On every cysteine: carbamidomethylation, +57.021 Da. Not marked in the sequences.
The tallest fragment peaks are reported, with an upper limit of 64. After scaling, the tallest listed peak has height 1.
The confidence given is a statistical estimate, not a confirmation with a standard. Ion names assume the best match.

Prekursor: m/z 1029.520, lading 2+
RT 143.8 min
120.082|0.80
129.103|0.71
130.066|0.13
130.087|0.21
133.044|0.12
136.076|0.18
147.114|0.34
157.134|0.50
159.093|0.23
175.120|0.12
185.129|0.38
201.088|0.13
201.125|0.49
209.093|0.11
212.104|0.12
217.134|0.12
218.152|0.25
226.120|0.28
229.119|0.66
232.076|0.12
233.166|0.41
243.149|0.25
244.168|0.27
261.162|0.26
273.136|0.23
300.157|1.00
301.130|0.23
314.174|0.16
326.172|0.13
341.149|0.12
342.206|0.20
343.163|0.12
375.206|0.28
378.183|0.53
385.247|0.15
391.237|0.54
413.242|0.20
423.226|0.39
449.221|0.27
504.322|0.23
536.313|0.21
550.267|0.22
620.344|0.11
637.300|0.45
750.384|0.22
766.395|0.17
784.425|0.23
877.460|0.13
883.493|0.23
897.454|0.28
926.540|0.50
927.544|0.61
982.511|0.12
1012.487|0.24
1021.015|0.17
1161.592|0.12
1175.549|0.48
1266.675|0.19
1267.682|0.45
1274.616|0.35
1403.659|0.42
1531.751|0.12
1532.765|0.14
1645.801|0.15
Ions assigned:
120.082 → imm. F
129.103 → y1-H2O
130.087 → y1-NH3
133.044 → imm. C(cam)
136.076 → imm. Y
147.114 → y1
157.134 → a2
185.129 → b2
201.125 → y2-NH3
218.152 → y2
229.119 → int(ID)
232.076 → int(AC)
233.166 → int(FL-CO)
243.149 → int(NK)
261.162 → int(FL)
300.157 → b3
342.206 → int(IDL)
343.163 → int(DLN)
378.183 → y3
385.247 → a4
413.242 → b4
449.221 → y4
550.267 → y5
637.300 → y6
750.384 → y7
784.425 → b7
883.493 → b8
897.454 → y8
1012.487 → y9
1021.015 → precursor-NH3 2+
1161.592 → b10
1175.549 → y10
1274.616 → y11
1403.659 → y12
1531.751 → y13
1532.765 → y13 isotope
1645.801 → y14
Sequence: AIDLNKEVYDFLSTACAK, probability 0.99
Molecular formula: C91H144N22O30S; Theoretical neutral mass: 2057.0139 Da; Share of listed intensity explained: 66%; Cleavages seen: 16 of 17; Organism: Candida albicans; Precursor neutral mass: 2057.025 Da; Residues the ladder does not order: A1-I2

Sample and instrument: The biological material was derived from Candida albicans. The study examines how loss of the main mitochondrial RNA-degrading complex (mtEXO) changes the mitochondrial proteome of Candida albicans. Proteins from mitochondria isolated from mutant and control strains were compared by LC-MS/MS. Conditions of this sample: material: isolated mitochondria; extract: FASP trypsin digest. The proteins were cleaved with trypsin. Mass spectrometer: LTQ Orbitrap Elite. Fragmentation method: HCD.